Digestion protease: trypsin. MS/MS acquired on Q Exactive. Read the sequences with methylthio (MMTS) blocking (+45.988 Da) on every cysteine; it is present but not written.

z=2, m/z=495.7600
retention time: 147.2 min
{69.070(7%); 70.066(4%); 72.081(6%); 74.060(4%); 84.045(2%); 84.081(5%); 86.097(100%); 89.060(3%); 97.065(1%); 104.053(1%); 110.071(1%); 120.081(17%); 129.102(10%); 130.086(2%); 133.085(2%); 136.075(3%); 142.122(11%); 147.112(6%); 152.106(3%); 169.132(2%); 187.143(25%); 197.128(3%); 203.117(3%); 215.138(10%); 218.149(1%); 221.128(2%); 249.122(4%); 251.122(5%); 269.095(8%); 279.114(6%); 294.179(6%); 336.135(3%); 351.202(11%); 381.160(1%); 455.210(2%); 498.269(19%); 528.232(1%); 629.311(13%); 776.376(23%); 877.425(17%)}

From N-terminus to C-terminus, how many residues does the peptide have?
Number of residues: 8.

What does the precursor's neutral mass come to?
From (m/z − 1.00728) × 2 we get 989.505 Da.

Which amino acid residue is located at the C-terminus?
Residue: lysine (K).

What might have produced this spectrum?
ITFMFGFK
Assignment confidence: confident, 99%

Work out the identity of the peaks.
74.06	immonium T
84.08	immonium K-NH3
86.10	immonium L/I
104.05	immonium M
120.08	immonium F
129.10	y1-H2O
130.09	y1-NH3
147.11	y1
187.14	a2
197.13	b2-H2O
215.14	b2
221.13	int TF-CO
249.12	int TF
251.12	int FM-CO
279.11	int FM
294.18	y2
336.14	int MFG
351.20	y3
498.27	y4
629.31	y5
776.38	y6
877.43	y7

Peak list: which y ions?
y1, y2, y3, y4, y5, y6 and y7.

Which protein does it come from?
Acetyl-CoA carboxylase (ACC1, Q00955), residues 1261 to 1268.